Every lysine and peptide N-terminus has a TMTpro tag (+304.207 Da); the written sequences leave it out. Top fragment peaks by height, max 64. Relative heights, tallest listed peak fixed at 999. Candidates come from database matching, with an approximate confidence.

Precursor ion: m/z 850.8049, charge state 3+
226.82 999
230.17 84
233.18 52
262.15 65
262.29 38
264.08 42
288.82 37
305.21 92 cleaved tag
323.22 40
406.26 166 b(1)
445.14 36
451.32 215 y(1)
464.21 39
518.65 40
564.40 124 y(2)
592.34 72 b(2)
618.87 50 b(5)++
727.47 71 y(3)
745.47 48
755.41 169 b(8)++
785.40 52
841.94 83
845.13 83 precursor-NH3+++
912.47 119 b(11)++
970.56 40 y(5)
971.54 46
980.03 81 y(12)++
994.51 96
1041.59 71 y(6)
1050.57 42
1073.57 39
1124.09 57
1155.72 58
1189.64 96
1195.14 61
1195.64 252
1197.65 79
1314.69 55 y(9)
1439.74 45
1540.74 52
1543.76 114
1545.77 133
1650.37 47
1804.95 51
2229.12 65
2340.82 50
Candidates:
  TWPKDSADANEYLK: 99%
PTMs: only the fixed ones
Formula: C97[13C]21H183N21[15N]6O34
Calculated mass: 2549.3947 Da
Mass error: -0.7 ppm
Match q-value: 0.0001
Source protein: Tail-specific protease (prc, Q6MP94)
Residues: 145-158
Species: Bdellovibrio bacteriovorus
Observed mass: 2549.393 Da

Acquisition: The sample comes from Bdellovibrio bacteriovorus HD100. Recorded for this sample: strain: HD100 and K-12 MG1655; material: cell pellet; genotype: wild type; medium: Ca/HEPES buffer. Proteins were subjected to digestion with trypsin. The spectra were recorded on Orbitrap Fusion Lumos.